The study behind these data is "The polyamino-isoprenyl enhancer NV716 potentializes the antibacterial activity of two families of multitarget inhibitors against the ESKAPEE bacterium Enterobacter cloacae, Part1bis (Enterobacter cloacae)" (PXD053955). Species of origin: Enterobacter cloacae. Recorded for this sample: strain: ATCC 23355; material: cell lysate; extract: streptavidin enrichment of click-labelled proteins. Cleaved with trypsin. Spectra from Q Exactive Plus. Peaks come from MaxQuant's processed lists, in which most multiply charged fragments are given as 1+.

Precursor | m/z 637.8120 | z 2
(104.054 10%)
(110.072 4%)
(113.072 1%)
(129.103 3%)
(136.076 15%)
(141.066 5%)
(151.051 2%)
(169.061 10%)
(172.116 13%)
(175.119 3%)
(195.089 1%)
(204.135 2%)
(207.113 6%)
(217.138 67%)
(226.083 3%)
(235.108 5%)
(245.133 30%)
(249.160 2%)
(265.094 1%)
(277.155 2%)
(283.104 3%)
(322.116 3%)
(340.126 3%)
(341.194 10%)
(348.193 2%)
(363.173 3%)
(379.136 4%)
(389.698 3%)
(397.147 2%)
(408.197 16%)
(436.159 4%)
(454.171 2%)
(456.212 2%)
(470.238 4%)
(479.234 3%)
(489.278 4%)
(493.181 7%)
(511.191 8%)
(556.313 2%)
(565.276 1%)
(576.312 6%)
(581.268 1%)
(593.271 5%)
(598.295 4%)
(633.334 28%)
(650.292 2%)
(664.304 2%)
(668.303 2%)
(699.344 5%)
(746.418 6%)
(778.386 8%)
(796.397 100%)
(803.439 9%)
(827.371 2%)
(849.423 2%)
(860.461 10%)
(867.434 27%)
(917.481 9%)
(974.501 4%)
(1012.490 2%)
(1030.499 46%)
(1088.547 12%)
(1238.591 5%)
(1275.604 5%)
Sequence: MIYAPTQEHGK
P(correct): 0.99
Also possible: none in contention
Mods: none; Calculated mass: 1273.6125 Da; Precursor mass error: -2.4 ppm; Intensity explained: 68%; Stretches of unproven order: M1-I2, G10-K11
What each peak is: 796.397: y7, 217.138: a2, 1030.499: y9, 245.133: b2, 867.434: y8, 408.197: b3, 136.076: immonium Y, 341.194: y3, 104.054: immonium M, 778.386: y7-H2O, 207.113: internal YA-CO, 593.271: internal PTQEH, 699.344: y6, 235.108: internal YA, 598.295: y5, 470.238: y4, 110.072: immonium H, 129.103: y1-H2O, 479.234: b4, 389.698: y7-H2O^2, 348.193: internal IYA, 849.423: y8-H2O, 204.135: y2, 650.292: internal PTQEHG, 456.212: internal PTQE, 277.155: internal IY, 1012.490: y9-H2O, 249.160: internal IY-CO, 581.268: y5-NH3, 195.089: internal HG